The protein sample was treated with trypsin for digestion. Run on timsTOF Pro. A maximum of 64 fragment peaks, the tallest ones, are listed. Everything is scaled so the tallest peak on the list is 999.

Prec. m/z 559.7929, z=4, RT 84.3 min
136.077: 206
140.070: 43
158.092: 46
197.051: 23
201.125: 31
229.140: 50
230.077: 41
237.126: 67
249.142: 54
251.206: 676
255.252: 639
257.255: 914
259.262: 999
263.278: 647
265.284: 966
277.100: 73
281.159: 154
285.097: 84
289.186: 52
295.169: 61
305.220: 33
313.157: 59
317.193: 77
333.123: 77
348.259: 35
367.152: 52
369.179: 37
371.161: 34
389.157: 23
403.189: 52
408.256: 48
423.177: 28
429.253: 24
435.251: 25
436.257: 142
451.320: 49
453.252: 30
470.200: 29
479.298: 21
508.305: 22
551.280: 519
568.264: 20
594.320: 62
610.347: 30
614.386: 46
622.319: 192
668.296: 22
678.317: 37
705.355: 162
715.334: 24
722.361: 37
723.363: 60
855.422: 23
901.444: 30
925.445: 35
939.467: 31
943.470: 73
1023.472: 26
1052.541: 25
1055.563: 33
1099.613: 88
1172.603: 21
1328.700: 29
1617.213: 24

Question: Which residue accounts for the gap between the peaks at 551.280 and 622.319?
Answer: It works out to 71.039, which fits alanine (A) (residue mass 71.037).

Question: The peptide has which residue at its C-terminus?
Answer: It is lysine (K).

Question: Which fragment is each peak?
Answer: 136.077 immonium Y | 408.256 a(1) | 436.257 b(1) | 451.320 y(1) | 551.280 b(2) | 594.320 a(3) | 614.386 y(2) | 622.319 b(3) | 705.355 b(4)-H2O | 723.363 b(4) | 1023.472 b(7) | 1328.700 y(8)

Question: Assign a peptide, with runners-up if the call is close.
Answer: [TMTpro]-MDATANDITNDRYK[TMTpro] - very strong

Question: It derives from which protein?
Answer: Protein disulfide-isomerase (H671_8g19557, A0A061HWS2), residues 1308 to 1321; it is shared, with other genes numbering 1.